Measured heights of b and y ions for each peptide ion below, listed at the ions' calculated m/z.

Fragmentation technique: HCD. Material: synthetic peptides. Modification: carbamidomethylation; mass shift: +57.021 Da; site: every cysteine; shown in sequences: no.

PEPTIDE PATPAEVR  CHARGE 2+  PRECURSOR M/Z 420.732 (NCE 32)
{571.320, 100}(y5) {169.097, 70}(b2) {672.367, 40}(y6) {743.405, 40}(y7) {274.187, 33}(y2)
{286.164, 23}(y5 2+) {270.145, 22}(b3) {175.119, 14}(y1) {474.267, 14}(y4) {403.230, 5}(y3)
{336.687, 3}(y6 2+)

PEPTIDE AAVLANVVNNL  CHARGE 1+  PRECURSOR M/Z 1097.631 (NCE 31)
{672.367, 100}(y6) {639.382, 49}(b7) {966.537, 31}(b10) {540.314, 29}(b6) {426.271, 26}(b5)
{242.150, 21}(b3) {355.234, 17}(b4) {738.451, 17}(b8)

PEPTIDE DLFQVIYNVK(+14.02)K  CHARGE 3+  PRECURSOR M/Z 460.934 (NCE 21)
{576.842, 100}(y9 2+) {503.308, 16}(y8 2+) {229.118, 12}(b2) {439.279, 6}(y7 2+) {877.551, 5}(y7)
{665.398, 4}(y5) {778.482, 4}(y6) {389.745, 2}(y6 2+) {333.203, 1}(y5 2+) {376.187, 1}(b3)
{603.314, 1}(b5)